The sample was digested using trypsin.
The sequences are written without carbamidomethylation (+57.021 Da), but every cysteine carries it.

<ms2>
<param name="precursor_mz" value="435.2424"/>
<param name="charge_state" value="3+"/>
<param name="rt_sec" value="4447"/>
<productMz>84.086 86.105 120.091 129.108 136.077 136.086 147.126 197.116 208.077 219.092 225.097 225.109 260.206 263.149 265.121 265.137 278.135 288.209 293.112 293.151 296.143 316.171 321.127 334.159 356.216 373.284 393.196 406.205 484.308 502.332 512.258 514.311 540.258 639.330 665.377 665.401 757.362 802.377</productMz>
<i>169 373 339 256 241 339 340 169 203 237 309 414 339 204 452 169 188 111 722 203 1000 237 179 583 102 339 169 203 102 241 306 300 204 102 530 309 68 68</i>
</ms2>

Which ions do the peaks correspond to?
immonium Y = 136.08 | b2+ = 225.10 | y2+ = 260.21 | b3-H2O+ = 278.14 | b3+ = 296.14 | internal APF = 316.17 | internal EIL = 356.22 | y3+ = 373.28 | b4+ = 393.20 | internal YEI = 406.21 | y4-H2O+ = 484.31 | y4+ = 502.33 | a5+ = 512.26 | b5+ = 540.26 | b6+ = 639.33 | y5+ = 665.38 | b7+ = 802.38

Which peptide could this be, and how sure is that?
SHAPFVYEILK (0.99)

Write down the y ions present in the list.
y2, y3, y4 and y5.

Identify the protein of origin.
Cytosine-specific methyltransferase (DD751_07135, A0A496H221, Helicobacter pylori), residues 191 to 201 (shared; other genes: 1).

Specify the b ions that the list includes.
b2, b3, b4, b5, b6 and b7.